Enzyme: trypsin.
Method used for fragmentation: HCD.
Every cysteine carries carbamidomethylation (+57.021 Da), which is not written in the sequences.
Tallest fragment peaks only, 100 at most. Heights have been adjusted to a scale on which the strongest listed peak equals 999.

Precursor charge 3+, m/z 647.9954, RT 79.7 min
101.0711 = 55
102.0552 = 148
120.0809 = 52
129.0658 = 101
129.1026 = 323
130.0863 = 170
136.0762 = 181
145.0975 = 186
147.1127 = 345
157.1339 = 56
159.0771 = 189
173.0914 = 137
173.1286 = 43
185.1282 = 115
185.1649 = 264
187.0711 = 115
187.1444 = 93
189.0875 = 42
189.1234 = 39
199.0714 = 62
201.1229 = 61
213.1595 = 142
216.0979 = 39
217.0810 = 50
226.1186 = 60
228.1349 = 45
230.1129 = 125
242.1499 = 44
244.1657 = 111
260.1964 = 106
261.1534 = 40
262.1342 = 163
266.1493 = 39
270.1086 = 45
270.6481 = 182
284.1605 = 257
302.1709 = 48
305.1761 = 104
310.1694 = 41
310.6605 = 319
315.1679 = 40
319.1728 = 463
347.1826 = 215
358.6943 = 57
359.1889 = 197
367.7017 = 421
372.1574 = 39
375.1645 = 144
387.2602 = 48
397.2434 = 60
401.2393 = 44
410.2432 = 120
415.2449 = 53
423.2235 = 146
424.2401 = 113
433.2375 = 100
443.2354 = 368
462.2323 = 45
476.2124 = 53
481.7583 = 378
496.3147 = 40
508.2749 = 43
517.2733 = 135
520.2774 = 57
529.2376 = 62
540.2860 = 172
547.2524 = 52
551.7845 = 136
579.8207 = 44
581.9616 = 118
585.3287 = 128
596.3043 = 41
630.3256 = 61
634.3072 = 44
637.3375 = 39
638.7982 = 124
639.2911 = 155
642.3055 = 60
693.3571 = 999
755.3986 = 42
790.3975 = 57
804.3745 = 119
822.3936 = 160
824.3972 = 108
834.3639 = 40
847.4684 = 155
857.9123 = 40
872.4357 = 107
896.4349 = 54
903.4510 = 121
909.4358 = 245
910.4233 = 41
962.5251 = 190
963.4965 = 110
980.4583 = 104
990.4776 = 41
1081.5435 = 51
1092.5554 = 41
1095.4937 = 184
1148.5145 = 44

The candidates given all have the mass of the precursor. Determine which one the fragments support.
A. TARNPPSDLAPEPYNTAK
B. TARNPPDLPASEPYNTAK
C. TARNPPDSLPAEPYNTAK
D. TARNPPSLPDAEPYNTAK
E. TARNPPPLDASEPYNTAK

E (TARNPPPLDASEPYNTAK).

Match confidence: very high
Peak assignments: [(147.1127, "y1"), (433.2375, "y4"), (596.3043, "y5"), (693.3571, "y6"), (347.1826, "y6^2"), (822.3936, "y7"), (909.4358, "y8"), (980.4583, "y9"), (1095.4937, "y10"), (173.0914, "b2"), (443.2354, "b4"), (540.2860, "b5"), (270.6481, "b5^2"), (637.3375, "b6"), (319.1728, "b6^2"), (367.7017, "b7^2"), (847.4684, "b8"), (424.2401, "b8^2"), (481.7583, "b9^2"), (517.2733, "b10^2"), (129.1026, "y1-H2O"), (130.0863, "y1-NH3"), (201.1229, "y2-NH3"), (302.1709, "y3-NH3"), (804.3745, "y7-H2O"), (262.1342, "b5-NH3^2"), (310.1694, "b6-H2O^2"), (310.6605, "b6-NH3^2"), (358.6943, "b7-H2O^2"), (359.1889, "b7-NH3^2"), (415.2449, "b8-H2O^2"), (508.2749, "b10-H2O^2"), (551.7845, "b11-H2O^2"), (145.0975, "a2"), (642.3055, "prec-NH3^3"), (159.0771, "int. AS"), (187.0711, "int. DA"), (189.0875, "int. SE-CO"), (199.0714, "int. SE-H2O"), (216.0979, "int. NT"), (217.0810, "int. SE"), (375.1645, "int. PYN"), (423.2235, "int. PPLD"), (476.2124, "int. PYNT"), (520.2774, "int. PPPLD"), (547.2524, "int. PYNTA"), (102.0552, "imm E"), (136.0762, "imm Y")]